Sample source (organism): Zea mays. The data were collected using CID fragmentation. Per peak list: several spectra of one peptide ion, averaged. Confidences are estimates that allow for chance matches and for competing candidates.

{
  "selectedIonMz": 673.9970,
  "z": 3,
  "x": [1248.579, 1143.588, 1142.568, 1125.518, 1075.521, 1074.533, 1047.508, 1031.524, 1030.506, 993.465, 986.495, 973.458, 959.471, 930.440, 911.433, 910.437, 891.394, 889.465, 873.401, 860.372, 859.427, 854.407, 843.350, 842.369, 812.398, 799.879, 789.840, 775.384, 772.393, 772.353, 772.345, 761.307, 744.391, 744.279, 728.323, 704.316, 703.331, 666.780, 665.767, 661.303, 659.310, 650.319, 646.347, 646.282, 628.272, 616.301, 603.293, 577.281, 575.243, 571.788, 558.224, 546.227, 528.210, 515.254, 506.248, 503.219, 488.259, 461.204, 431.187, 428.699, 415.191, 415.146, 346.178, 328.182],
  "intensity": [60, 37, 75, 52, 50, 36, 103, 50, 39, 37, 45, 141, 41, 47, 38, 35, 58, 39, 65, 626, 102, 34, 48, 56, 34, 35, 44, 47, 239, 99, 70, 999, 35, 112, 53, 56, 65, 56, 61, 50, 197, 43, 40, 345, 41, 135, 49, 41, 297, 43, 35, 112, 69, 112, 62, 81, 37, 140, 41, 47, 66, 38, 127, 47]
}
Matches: {"GVTC[Carbamidomethyl]QLISSTLVDANN[Deamidated]GNR": "secure"}
Calculated monoisotopic mass: 2018.9691 Da | Matched intensity: 69% | Bonds covered: 11 of 18 | Stretches of unproven order: G1-Q5, S9-T10, G17-R19
Identified fragments: {"328.182": "int(LVD)", "346.178": "y(3)", "461.204": "y(4)", "503.219": "int(TC[Carbamidomethyl]QL)", "515.254": "int(C[Carbamidomethyl]QLI)", "528.210": "b(5)-H2O", "546.227": "b(5)", "558.224": "y(5)-NH3", "575.243": "y(5)", "646.282": "y(6)", "659.310": "b(6)", "744.279": "y(7)-NH3", "744.391": "a(7)", "761.307": "y(7)", "772.393": "b(7)", "842.369": "y(8)-H2O", "843.350": "y(8)-NH3", "859.427": "b(8)", "860.372": "y(8)", "873.401": "y(16)-NH3 2+", "973.458": "y(9)", "1047.508": "b(10)", "1142.568": "b(11)-H2O", "1143.588": "b(11)-H2O iso1", "1248.579": "y(12)"}